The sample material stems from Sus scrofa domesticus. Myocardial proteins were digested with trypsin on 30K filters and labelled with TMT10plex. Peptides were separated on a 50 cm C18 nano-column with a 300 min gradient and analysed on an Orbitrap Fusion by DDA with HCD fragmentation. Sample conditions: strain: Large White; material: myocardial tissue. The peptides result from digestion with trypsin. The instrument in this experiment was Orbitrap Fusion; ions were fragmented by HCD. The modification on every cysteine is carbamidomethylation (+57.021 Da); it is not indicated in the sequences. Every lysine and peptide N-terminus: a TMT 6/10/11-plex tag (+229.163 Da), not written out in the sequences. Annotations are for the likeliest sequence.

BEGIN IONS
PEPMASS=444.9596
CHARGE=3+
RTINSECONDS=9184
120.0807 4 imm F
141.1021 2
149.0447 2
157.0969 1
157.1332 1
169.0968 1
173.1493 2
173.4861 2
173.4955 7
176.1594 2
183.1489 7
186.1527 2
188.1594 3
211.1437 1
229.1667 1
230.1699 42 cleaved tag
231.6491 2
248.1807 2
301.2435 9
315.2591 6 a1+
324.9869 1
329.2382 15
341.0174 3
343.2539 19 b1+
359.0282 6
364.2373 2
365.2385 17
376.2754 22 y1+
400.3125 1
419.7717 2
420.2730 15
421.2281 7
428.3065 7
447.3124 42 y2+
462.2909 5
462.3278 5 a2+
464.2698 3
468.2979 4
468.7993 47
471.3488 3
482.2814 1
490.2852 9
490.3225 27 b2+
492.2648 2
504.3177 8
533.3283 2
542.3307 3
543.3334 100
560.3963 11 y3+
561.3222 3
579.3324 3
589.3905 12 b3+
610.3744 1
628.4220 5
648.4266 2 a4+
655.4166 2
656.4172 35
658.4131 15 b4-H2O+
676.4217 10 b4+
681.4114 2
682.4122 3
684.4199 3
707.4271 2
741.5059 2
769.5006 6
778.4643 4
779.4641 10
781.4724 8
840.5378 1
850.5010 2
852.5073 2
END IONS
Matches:
1. LFVSPLAK (0.99)
Mods: only the fixed ones | Calculated mass: 1331.8583 Da | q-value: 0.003